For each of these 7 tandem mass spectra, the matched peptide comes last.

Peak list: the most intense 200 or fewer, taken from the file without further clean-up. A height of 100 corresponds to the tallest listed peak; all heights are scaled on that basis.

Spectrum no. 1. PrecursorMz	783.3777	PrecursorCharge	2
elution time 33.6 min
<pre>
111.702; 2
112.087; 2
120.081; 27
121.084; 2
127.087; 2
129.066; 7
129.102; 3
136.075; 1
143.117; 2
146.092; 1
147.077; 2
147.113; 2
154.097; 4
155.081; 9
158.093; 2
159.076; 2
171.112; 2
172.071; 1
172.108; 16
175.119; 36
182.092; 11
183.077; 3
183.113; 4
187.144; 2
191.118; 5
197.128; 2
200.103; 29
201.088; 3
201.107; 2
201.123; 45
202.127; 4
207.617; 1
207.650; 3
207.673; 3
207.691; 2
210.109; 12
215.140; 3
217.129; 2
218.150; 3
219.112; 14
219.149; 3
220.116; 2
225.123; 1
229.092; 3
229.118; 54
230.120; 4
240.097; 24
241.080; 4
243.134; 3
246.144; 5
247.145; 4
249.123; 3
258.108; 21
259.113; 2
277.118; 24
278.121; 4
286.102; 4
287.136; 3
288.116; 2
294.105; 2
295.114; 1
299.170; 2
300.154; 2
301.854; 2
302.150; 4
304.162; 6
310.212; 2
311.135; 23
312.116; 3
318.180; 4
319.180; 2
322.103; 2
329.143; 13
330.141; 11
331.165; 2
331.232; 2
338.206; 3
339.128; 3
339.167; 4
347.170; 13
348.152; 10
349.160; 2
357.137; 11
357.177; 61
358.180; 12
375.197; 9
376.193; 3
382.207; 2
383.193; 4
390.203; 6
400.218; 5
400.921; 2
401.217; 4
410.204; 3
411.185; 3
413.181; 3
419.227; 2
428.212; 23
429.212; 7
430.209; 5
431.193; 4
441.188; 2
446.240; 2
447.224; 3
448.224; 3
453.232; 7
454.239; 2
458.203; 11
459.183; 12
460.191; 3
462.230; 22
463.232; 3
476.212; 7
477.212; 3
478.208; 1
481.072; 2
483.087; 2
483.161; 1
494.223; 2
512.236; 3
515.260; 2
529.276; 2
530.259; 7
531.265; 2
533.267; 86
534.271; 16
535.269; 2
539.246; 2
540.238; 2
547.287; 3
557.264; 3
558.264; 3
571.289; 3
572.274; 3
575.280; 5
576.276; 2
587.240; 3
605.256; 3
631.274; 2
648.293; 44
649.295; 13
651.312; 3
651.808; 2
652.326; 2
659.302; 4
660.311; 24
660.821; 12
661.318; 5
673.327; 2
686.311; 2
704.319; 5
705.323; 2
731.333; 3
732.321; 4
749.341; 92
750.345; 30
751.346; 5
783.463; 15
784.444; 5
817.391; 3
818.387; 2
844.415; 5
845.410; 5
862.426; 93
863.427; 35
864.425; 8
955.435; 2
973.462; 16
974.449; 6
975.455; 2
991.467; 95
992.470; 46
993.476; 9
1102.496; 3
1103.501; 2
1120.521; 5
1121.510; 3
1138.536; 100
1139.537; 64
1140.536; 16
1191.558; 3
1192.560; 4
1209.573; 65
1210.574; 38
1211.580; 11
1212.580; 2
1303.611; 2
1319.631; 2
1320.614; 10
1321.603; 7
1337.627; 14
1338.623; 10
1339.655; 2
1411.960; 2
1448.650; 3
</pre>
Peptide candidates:
1) VEQAFELTDASAER 0.99
Mods: none
Peak identities: 112.087 imm R-NH3; 120.081 imm F; 121.084 imm F isotope; 158.093 y1-NH3; 159.076 int(AS); 172.108 int(QA-CO); 175.119 y1; 183.077 int(AE-H2O); 187.144 int(LT-CO); 191.118 int(AF-CO); 197.128 int(LT-H2O); 200.103 int(QA); 201.088 int(AE); 201.107 int(QA) isotope; 201.123 a2; 202.127 a2 isotope; 215.140 int(LT); 219.112 int(AF); 220.116 int(AF) isotope; 225.123 int(EL-H2O); 229.118 b2; 230.120 b2 isotope; 240.097 int(EQ-H2O); 243.134 int(EL); 249.123 int(FE-CO); 258.108 int(EQ); 259.113 int(EQ) isotope; 277.118 int(FE); 278.121 int(FE) isotope; 287.136 y2-NH3; 288.116 int(TDA); 304.162 y2; 311.135 int(EQA-H2O); 329.143 int(EQA); 339.167 b3-H2O; 347.170 int(QAF); 348.152 int(AFE); 357.177 b3; 358.180 b3 isotope; 375.197 y3; 390.203 int(FEL); 400.218 a4; 410.204 b4-H2O; 411.185 b4-NH3; 428.212 b4; 429.212 b4 isotope; 462.230 y4; 463.232 y4 isotope; 476.212 int(EQAF); 477.212 int(EQAF) isotope; 515.260 y5-H2O; 533.267 y5; 534.271 y5 isotope; 535.269 y5 2nd isotope; 547.287 a5; 575.280 b5; 648.293 y6; 649.295 y6 isotope; 660.311 y12-H2O(2+); 686.311 b6-H2O; 704.319 b6; 705.323 b6 isotope; 731.333 y7-H2O; 732.321 y7-NH3; 749.341 y7; 750.345 y7 isotope; 751.346 y7 2nd isotope; 844.415 y8-H2O; 862.426 y8; 863.427 y8 isotope; 864.425 y8 2nd isotope; 973.462 y9-H2O; 974.449 y9-NH3; 975.455 y9-NH3 isotope; 991.467 y9; 992.470 y9 isotope; 993.476 y9 2nd isotope; 1120.521 y10-H2O; 1121.510 y10-NH3; 1138.536 y10; 1139.537 y10 isotope; 1140.536 y10 2nd isotope; 1191.558 b11; 1192.560 b11 isotope; 1209.573 y11; 1210.574 y11 isotope; 1211.580 y11 2nd isotope; 1212.580 y11 3rd isotope; 1319.631 y12-H2O; 1320.614 y12-NH3; 1337.627 y12; 1338.623 y12 isotope; 1448.650 y13-H2O

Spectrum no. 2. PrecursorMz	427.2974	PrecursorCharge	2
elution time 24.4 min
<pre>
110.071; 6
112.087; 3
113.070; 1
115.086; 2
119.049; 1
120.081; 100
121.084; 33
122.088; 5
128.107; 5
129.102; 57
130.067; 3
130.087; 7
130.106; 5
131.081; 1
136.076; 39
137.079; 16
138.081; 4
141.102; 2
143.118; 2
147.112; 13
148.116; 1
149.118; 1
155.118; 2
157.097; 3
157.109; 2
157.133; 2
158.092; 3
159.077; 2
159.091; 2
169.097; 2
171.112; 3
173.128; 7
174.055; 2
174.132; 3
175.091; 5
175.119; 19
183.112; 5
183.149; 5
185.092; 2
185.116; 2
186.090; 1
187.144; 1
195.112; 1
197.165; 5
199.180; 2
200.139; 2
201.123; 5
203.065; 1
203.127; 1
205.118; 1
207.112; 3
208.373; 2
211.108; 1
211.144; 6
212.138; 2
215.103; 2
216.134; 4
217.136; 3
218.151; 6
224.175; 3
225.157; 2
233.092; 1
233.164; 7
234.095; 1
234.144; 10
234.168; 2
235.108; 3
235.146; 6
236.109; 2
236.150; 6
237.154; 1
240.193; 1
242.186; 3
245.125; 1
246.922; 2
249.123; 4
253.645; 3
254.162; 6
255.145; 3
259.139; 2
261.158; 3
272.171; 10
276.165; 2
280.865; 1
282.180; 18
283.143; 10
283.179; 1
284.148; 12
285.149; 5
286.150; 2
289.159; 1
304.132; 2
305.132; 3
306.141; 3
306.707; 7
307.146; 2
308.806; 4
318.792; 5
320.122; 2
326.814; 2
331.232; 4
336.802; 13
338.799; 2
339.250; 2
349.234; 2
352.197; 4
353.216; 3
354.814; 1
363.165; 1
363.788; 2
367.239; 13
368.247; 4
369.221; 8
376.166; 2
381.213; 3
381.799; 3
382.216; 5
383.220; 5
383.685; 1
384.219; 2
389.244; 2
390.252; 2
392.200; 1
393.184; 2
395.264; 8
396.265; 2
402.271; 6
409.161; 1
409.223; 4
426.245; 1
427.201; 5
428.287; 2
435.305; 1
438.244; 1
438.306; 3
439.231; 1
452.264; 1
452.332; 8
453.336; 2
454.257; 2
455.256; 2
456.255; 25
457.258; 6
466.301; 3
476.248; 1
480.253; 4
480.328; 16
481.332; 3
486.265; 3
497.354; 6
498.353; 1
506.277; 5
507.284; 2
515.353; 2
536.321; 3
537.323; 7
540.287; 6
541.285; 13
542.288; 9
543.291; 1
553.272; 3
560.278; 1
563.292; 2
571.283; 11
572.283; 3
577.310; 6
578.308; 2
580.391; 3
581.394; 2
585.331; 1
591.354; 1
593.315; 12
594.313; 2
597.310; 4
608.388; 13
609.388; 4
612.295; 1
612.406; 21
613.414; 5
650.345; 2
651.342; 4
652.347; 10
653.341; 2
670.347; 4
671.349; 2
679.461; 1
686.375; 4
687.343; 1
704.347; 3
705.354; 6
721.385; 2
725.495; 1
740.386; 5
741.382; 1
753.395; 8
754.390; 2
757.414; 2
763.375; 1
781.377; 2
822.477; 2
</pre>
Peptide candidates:
1) KLPLAIAK 0.90
Mods: none
Peak identities: 129.102 y1-H2O; 130.087 y1-NH3; 130.106 y1-H2O isotope; 147.112 y1; 148.116 y1 isotope; 200.139 y2-H2O; 201.123 y2-NH3; 218.151 y2; 224.175 b2-H2O; 225.157 b2-NH3; 242.186 b2; 306.707 y6(2+); 331.232 y3; 402.271 y4; 515.353 y5; 612.406 y6; 613.414 y6 isotope; 725.495 y7

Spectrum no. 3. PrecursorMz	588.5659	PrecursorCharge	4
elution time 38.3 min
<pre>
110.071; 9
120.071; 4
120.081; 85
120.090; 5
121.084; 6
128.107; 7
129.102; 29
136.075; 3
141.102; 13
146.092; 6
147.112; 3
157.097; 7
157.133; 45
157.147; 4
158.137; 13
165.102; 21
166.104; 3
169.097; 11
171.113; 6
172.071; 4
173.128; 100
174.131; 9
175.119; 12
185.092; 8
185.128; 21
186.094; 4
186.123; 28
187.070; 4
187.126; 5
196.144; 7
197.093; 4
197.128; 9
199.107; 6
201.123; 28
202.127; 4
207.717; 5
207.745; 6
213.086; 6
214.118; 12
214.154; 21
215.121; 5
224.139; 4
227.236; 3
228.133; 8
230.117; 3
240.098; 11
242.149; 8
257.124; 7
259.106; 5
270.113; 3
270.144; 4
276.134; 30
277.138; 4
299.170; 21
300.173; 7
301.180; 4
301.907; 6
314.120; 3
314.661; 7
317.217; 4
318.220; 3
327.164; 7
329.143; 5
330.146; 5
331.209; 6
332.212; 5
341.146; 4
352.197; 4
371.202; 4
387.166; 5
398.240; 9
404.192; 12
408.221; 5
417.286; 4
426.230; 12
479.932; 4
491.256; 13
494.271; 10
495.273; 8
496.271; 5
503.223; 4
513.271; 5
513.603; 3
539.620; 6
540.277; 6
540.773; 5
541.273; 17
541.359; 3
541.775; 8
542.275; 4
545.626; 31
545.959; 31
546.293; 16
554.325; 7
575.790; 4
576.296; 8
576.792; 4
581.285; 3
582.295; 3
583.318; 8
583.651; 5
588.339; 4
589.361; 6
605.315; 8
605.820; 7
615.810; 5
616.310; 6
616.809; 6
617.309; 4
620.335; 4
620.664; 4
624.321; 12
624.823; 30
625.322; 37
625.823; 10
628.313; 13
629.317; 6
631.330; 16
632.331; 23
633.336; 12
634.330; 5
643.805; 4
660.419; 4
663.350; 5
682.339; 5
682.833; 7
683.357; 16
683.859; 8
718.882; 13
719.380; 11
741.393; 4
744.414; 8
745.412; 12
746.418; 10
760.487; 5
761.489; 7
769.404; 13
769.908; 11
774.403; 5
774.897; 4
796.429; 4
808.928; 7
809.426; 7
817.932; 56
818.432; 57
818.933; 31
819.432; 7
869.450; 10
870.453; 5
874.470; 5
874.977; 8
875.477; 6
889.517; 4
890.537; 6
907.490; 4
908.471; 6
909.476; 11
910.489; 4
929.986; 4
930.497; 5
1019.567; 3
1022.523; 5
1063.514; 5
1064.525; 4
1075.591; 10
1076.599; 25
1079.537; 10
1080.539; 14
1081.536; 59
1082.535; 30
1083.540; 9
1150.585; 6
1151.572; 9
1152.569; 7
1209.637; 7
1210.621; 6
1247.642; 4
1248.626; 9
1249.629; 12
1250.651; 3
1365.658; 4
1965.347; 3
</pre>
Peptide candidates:
1) SIFQQLPTAGVKPDQLHSQTR 0.99
Mods: none
Peak identities: 110.071 imm H; 120.081 imm F; 121.084 imm F isotope; 129.102 int(GV-CO); 157.097 int(GV); 171.113 int(PT-CO); 173.128 a2; 174.131 a2 isotope; 175.119 y1; 185.092 int(PD-CO); 199.107 int(PT); 201.123 b2; 202.127 b2 isotope; 213.086 int(PD); 214.154 int(QL-CO); 228.133 int(AGV); 242.149 int(QL); 257.124 int(QQ); 270.144 int(PTA); 276.134 int(FQ); 277.138 int(FQ) isotope; 314.661 y5(2+); 327.164 int(PTAG); 341.146 int(PDQ); 371.202 y6(2+); 404.192 int(FQQ); 426.230 y7-H2O(2+); 491.256 y4; 513.271 y14(3+); 513.603 y14(3+) isotope; 541.273 y9(2+); 541.775 y9(2+) isotope; 542.275 y9(2+) 2nd isotope; 545.626 y15(3+); 545.959 y15(3+) isotope; 546.293 y15(3+) 2nd isotope; 554.325 int(PTAGVK); 583.318 y16(3+); 583.651 y16(3+) isotope; 605.315 y10(2+); 605.820 y10(2+) isotope; 628.313 y5; 629.317 y5 isotope; 683.357 y12(2+); 683.859 y12(2+) isotope; 718.882 y13(2+); 719.380 y13(2+) isotope; 741.393 y6; 769.404 y14(2+); 769.908 y14(2+) isotope; 796.429 b7-H2O; 808.928 y15-H2O(2+); 809.426 y15-H2O(2+) isotope; 817.932 y15(2+); 818.432 y15(2+) isotope; 818.933 y15(2+) 2nd isotope; 819.432 y15(2+) 3rd isotope; 869.450 y7; 870.453 y7 isotope; 874.470 y16(2+); 874.977 y16(2+) isotope; 875.477 y16(2+) 2nd isotope; 929.986 y17-NH3(2+); 1063.514 y9-H2O; 1064.525 y9-H2O isotope; 1080.539 b20-NH3(2+); 1081.536 y9; 1082.535 y9 isotope; 1083.540 y9 2nd isotope; 1209.637 y10

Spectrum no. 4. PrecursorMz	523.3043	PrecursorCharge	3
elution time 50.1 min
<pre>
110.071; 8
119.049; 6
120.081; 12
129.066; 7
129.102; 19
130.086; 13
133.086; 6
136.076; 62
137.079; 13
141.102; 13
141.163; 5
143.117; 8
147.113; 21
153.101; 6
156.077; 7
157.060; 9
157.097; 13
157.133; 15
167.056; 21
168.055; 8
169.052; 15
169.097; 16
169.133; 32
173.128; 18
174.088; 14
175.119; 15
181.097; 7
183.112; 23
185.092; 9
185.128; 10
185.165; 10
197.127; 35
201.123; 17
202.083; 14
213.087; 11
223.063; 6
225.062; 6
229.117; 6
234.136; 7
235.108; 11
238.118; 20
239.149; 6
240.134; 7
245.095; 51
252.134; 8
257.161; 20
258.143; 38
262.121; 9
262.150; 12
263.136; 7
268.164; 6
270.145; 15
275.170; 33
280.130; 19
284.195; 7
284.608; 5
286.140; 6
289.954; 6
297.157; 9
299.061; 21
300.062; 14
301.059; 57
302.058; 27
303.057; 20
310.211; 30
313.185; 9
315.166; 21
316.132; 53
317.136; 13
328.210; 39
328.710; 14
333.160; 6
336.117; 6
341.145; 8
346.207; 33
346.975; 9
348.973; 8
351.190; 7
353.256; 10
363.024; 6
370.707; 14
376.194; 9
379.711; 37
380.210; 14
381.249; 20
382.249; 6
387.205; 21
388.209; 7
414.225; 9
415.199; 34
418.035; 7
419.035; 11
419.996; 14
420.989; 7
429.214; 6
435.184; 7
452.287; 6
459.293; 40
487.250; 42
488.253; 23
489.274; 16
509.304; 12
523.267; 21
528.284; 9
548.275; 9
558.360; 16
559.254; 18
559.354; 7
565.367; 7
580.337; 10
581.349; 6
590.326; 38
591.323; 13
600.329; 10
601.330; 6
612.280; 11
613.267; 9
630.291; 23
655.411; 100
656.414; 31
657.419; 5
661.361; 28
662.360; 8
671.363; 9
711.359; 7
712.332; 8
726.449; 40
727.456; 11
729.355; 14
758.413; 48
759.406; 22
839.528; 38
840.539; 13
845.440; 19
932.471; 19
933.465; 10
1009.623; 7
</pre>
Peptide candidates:
1) NSLPM[+15.9949]AVIAPVLAQK 0.99
Mods: oxidation on M5
Peak identities: 129.102 y1-H2O; 130.086 y1-NH3; 147.113 y1; 174.088 a2; 202.083 b2; 257.161 y2-H2O; 258.143 y2-NH3; 268.164 int(APV); 275.170 y2; 284.195 int(AVI); 297.157 b3-H2O; 310.211 int(PVL); 313.185 int(LAQ); 315.166 b3; 316.132 int(PM[+15.9949]A); 317.136 int(PM[+15.9949]A) isotope; 328.210 y6(2+); 328.710 y6(2+) isotope; 346.207 y3; 381.249 int(VIAP); 382.249 int(VIAP) isotope; 415.199 int(PM[+15.9949]AV); 429.214 int(LPM[+15.9949]A); 459.293 y4; 509.304 int(PVLAQ); 528.284 int(PM[+15.9949]AVI); 558.360 y5; 559.254 b5; 612.280 b6-H2O; 613.267 b6-NH3; 630.291 b6; 655.411 y6; 656.414 y6 isotope; 657.419 y6 2nd isotope; 711.359 b7-H2O; 712.332 b7-NH3; 726.449 y7; 727.456 y7 isotope; 729.355 b7; 839.528 y8; 840.539 y8 isotope; 1009.623 y10

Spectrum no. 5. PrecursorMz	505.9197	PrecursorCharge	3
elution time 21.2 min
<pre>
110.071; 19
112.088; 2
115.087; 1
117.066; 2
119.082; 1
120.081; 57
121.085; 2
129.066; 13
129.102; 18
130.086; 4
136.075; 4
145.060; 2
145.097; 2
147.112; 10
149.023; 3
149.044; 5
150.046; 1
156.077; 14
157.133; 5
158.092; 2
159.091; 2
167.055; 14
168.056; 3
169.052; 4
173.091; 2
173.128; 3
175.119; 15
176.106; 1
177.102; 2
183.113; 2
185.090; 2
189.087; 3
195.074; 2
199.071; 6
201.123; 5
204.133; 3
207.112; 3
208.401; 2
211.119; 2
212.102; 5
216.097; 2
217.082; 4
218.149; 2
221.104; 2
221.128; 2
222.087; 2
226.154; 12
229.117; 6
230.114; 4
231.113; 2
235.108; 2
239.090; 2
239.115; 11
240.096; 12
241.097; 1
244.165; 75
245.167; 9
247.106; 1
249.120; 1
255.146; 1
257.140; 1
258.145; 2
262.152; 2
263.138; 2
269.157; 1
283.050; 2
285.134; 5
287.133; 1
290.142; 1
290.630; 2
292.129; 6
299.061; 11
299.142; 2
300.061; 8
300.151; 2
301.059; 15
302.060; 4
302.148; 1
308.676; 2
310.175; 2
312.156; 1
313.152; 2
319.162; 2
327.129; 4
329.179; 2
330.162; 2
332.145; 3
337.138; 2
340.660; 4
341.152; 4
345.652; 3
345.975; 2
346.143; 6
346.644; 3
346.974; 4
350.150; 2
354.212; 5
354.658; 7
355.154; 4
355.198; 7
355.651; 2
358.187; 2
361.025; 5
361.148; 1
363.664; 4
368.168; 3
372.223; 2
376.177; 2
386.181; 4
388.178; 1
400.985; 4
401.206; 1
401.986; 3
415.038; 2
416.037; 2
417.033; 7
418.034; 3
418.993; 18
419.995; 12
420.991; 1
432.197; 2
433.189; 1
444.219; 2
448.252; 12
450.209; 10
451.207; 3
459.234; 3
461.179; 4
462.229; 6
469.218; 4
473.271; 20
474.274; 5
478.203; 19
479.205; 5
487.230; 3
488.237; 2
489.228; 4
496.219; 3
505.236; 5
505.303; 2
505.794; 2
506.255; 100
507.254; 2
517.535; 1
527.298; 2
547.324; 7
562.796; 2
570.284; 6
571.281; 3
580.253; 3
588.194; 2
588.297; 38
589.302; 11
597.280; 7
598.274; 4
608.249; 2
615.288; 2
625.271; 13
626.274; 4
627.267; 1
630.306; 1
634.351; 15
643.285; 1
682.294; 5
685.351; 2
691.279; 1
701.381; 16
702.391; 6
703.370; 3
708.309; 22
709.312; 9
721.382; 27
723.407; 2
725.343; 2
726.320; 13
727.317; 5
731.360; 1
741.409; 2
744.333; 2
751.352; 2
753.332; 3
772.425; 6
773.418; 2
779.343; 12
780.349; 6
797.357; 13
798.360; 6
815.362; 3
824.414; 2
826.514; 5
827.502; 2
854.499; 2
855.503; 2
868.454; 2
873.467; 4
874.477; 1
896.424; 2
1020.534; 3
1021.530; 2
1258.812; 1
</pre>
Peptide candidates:
1) EQTHFTALDTQPK 0.99
Mods: none
Peak identities: 110.071 imm H; 120.081 imm F; 121.085 imm F isotope; 129.102 y1-H2O; 130.086 y1-NH3; 145.097 int(TA-CO); 147.112 y1; 173.091 int(TA); 189.087 int(DT-CO); 199.071 int(DT-H2O); 201.123 int(LD-CO); 211.119 int(TH-CO); 217.082 int(DT); 221.104 int(TH-H2O); 221.128 int(FT-CO); 226.154 y2-H2O; 229.117 int(LD); 230.114 a2; 231.113 int(FT-H2O); 239.115 int(TH); 240.096 b2-H2O; 241.097 b2-H2O isotope; 244.165 y2; 245.167 y2 isotope; 249.120 int(FT); 257.140 int(HF-CO); 285.134 int(HF); 354.212 y3-H2O; 355.198 y3-NH3; 363.664 b6-H2O(2+); 368.168 int(THF-H2O); 372.223 y3; 386.181 int(THF); 473.271 y4; 474.274 y4 isotope; 478.203 b4-H2O; 479.205 b4-H2O isotope; 487.230 int(THFT); 496.219 b4; 570.284 y5-H2O; 588.297 y5; 589.302 y5 isotope; 615.288 a5; 625.271 b5-H2O; 626.274 b5-H2O isotope; 643.285 b5; 701.381 y6; 702.391 y6 isotope; 726.320 b6-H2O; 727.317 b6-H2O isotope; 744.333 b6; 772.425 y7; 797.357 b7-H2O; 798.360 b7-H2O isotope; 815.362 b7; 873.467 y8; 874.477 y8 isotope; 1020.534 y9; 1021.530 y9 isotope

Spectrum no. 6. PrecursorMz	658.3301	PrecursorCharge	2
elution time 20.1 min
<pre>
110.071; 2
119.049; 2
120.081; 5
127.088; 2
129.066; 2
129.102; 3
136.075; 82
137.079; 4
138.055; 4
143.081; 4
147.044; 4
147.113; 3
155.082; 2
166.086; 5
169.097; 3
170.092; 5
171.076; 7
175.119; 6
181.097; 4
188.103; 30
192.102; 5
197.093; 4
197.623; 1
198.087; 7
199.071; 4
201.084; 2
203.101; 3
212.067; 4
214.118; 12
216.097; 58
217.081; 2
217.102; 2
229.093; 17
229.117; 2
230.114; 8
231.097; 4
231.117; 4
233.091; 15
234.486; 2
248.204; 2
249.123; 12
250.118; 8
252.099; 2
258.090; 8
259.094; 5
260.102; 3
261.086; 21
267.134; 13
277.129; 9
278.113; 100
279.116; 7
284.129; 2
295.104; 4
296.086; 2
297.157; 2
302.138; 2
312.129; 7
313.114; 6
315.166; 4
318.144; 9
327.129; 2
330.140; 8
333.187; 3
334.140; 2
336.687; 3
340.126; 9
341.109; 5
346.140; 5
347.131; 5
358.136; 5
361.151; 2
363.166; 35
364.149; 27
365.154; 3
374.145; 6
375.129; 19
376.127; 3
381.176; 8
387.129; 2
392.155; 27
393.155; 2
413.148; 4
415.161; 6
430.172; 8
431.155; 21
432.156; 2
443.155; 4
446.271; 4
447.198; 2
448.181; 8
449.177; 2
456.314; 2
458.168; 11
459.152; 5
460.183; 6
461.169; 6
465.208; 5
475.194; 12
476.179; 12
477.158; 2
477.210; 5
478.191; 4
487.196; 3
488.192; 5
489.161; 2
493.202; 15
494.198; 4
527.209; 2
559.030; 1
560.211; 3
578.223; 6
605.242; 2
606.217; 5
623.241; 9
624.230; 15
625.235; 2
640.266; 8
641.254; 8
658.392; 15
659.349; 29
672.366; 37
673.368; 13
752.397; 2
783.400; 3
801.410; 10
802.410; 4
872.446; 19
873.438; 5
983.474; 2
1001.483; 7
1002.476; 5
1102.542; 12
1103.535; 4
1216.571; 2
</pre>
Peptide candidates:
1) VNTEAEPELSAR 0.90
Mods: none
Peak identities: 175.119 y1; 197.093 b2-NH3; 214.118 b2; 297.157 b3-H2O; 315.166 b3; 333.187 y3; 336.687 y6(2+); 446.271 y4; 672.366 y6; 673.368 y6 isotope; 783.400 y7-H2O; 801.410 y7; 802.410 y7 isotope; 872.446 y8; 983.474 b9; 1001.483 y9; 1102.542 y10; 1216.571 y11

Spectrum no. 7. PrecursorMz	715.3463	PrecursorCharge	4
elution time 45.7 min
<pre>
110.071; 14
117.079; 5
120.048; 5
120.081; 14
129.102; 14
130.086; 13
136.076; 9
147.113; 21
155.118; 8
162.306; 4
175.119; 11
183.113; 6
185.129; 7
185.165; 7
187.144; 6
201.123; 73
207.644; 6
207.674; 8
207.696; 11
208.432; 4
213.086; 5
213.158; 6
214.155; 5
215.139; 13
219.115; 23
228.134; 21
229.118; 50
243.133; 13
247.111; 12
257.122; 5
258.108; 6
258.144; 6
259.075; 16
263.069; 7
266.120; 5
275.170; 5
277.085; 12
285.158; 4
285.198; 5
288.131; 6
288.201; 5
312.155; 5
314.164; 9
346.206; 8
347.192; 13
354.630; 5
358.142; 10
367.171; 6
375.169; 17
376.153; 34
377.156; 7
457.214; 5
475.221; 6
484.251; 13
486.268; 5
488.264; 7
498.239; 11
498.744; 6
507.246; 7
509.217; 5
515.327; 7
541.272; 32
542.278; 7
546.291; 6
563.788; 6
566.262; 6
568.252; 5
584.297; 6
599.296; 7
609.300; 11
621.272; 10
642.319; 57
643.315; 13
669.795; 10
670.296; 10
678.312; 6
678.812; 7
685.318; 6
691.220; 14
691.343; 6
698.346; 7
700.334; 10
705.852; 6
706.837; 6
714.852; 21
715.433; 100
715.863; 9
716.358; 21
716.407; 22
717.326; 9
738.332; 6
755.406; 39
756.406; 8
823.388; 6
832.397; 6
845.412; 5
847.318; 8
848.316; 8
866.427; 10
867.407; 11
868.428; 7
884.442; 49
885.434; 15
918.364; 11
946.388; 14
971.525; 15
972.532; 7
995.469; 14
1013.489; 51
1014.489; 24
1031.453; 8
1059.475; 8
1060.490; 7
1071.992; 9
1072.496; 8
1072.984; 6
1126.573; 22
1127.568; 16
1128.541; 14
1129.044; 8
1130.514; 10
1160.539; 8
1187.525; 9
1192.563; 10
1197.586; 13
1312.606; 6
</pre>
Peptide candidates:
1) VEM[+15.9949]VQIVRPEDSM[+15.9949]DALEELTGHAEK 0.99
Mods: oxidation on M3 and oxidation on M13
Peak identities: 110.071 imm H; 129.102 y1-H2O; 130.086 y1-NH3; 147.113 y1; 185.129 int(AL); 185.165 int(IV-CO); 187.144 int(LT-CO); 201.123 a2; 213.158 int(IV); 215.139 int(LT); 219.115 int(M[+15.9949]V-CO); 228.134 int(VQ); 229.118 b2; 243.133 int(LE); 247.111 int(M[+15.9949]V); 258.144 y2-H2O; 259.075 int(EM[+15.9949]-H2O); 263.069 int(M[+15.9949]D); 277.085 int(EM[+15.9949]); 312.155 b3-CH4SO; 347.192 y3; 358.142 b3-H2O; 367.171 int(TGHA); 375.169 int(M[+15.9949]VQ); 376.153 b3; 377.156 b3 isotope; 457.214 b4-H2O; 475.221 b4; 484.251 y4; 486.268 b8(2+); 498.239 y9-H2O(2+); 498.744 y9-H2O(2+) isotope; 507.246 y9(2+); 541.272 y5; 542.278 y5 isotope; 563.788 y10(2+); 642.319 y6; 691.220 int(PEDSM[+15.9949]D); 691.343 b12-H2O(2+); 698.346 b6-H2O; 755.406 y7; 756.406 y7 isotope; 866.427 y8-H2O; 867.407 y8-NH3; 884.442 y8; 971.525 b8; 972.532 b8 isotope; 995.469 y9-H2O; 1013.489 y9; 1014.489 y9 isotope; 1071.992 y19(2+); 1072.496 y19(2+) isotope; 1126.573 y10; 1127.568 y10 isotope; 1128.541 y20(2+); 1129.044 y20(2+) isotope; 1192.563 y21(2+)

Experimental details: The proteins were cleaved with trypsin. Recorded with HCD fragmentation (instrument: Q Exactive).